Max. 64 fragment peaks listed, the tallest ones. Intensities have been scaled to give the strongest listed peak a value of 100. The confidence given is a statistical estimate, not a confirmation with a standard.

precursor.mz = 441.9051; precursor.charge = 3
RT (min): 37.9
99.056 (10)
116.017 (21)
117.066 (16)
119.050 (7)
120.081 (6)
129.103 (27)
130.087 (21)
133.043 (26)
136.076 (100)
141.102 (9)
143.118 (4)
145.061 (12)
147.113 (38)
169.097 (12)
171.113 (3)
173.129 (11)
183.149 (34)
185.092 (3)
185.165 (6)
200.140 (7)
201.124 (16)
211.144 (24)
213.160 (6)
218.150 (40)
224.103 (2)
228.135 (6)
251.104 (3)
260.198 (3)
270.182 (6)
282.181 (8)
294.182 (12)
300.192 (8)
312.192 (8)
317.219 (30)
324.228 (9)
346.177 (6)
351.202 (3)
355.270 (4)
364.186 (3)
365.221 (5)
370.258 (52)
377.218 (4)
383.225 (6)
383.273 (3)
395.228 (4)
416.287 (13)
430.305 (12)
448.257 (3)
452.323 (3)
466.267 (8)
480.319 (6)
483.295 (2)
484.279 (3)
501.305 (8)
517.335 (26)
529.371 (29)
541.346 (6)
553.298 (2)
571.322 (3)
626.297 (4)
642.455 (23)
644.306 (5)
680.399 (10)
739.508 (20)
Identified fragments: 129.103 y1-H2O, 130.087 y1-NH3, 133.043 immonium C(cam), 136.076 immonium Y, 141.102 a2, 143.118 internal VA-CO, 147.113 y1, 169.097 b2, 171.113 internal VA, 183.149 internal PL-CO, 185.165 internal LV-CO, 200.140 y2-H2O, 201.124 y2-NH3, 211.144 internal PL, 213.160 internal LV, 218.150 y2, 251.104 internal YS, 282.181 b3, 294.182 internal PLT-H2O, 300.192 y3-NH3, 312.192 internal PLT, 317.219 y3, 346.177 internal YSL-H2O, 364.186 internal YSL, 365.221 b4-H2O, 430.305 y4, 466.267 b5-H2O, 484.279 b5, 517.335 y5, 626.297 b6-H2O, 644.306 b6, 680.399 y6
Matches:
1) APLTTC(cam)YSLVAK | 0.99
Mods: carbamidomethylation on C6; Theoretical neutral mass: 1322.6904 Da; Explained intensity: 63%; Cleavages seen: 9 of 11

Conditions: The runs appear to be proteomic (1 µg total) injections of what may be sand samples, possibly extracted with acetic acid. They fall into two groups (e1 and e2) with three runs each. Enzyme used for proteolysis: trypsin. The technique used to fragment the peptides was HCD.